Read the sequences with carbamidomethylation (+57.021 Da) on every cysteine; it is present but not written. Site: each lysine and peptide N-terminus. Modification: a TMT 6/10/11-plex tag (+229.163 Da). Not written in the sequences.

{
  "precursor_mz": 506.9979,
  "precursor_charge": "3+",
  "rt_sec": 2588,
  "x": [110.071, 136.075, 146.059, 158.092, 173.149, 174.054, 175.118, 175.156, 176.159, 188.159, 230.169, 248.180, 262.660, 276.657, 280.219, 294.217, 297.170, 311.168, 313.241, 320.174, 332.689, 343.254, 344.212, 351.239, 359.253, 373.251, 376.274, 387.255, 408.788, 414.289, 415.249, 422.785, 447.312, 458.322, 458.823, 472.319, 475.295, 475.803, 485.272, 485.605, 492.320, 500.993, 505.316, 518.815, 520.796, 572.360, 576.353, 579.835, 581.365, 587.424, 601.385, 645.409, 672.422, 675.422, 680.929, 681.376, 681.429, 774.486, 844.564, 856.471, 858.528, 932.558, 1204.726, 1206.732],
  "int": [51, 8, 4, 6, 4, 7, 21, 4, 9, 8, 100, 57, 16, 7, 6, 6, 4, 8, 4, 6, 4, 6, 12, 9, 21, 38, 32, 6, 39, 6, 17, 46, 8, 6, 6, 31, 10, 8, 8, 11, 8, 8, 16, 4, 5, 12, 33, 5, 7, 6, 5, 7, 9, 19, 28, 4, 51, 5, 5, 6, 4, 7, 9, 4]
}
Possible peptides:
1) KGTVVAEK [0.99]
Molecular formula: C60[13C]12H126N13[15N]3O18
Mass error: -2.0 ppm
Backbone bonds with an ion: 6 of 7
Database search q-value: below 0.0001
Order not fixed by the main ion series: G2-T3
Interpreted peaks: y1 376.274; y2 505.316; y3 576.353; y4 675.422; y5 774.486; y7 932.558; b1 587.424; b1^2+ 294.217; b3^2+ 373.251; b4 844.564; b4^2+ 422.785; b5^2+ 472.319; b7^2+ 572.360; p-H2O^3+ 500.993; cleaved tag 230.169

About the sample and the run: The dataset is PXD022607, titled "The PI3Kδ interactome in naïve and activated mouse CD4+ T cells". Origin (species): Mus musculus. Recorded for this sample: material: CD4+ T cell blasts; extract: streptavidin affinity purification; mixed: p110δ-AviTag vs control pull-down, unstimulated vs TCR-stimulated. Cleaved with trypsin. Recorded with HCD fragmentation (instrument: Q Exactive Plus).